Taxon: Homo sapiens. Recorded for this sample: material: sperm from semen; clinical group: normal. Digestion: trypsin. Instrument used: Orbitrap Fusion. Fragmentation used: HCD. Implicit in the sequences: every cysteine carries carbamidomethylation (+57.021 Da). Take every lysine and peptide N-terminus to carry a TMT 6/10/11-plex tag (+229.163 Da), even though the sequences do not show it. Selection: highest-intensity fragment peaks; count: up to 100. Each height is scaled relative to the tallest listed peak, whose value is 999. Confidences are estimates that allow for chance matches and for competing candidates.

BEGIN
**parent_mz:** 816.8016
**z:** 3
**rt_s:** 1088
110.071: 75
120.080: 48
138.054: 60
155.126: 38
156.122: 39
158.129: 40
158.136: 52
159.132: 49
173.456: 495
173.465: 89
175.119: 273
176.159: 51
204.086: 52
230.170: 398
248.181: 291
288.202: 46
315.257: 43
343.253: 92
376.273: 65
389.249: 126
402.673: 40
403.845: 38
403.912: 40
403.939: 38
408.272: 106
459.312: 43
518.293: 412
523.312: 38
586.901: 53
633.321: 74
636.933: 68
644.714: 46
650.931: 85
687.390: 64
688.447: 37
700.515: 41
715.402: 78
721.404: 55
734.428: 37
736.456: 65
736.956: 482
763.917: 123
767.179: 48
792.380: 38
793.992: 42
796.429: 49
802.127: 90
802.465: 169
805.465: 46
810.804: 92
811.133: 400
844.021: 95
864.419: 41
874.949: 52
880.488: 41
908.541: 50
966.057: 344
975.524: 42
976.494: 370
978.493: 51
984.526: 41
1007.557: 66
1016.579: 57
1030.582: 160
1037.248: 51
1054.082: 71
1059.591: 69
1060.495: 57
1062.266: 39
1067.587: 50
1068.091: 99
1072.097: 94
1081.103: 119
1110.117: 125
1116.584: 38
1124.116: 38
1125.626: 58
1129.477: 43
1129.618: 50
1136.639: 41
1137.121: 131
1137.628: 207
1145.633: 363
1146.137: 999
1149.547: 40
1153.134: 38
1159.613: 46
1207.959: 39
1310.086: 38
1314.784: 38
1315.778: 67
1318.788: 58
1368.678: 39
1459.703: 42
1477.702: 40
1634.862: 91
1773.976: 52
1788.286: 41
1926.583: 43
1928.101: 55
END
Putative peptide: IKDKQGDITEDETIR [very high]
Modified residues: only the fixed ones
Formula: C97[13C]12H185N24[15N]3O35
Mass error: -0.4 ppm
Intensity explained: 39%
Cleavages seen: 12 of 14
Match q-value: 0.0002
Protein match: Vacuolar protein-sorting-associated protein 36 (VPS36, Q86VN1)
Protein positions: 202-216
Taxon: Homo sapiens
Stretches of unproven order: G6-D7, I8-T9
Peak identities:
175.119 → y1 +R
288.202 → y2 +I
389.249 → y3 +T
518.293 → y4 +E
633.321 → y5 +D
976.494 → y8 +ITE
874.949 → y13++
343.253 → b1 +I
700.515 → b2 +K
408.272 → b3++ +D
586.901 → b4++ +K
650.931 → b5++ +Q
736.956 → b7++ +GD
844.021 → b9++ +IT
908.541 → b10++ +E
966.057 → b11++ +D
1030.582 → b12++ +E
1081.103 → b13++ +T
1072.097 → b13-H2O++
315.257 → a1
810.804 → prec-H2O+++
811.133 → prec-NH3+++
230.170 → intact tag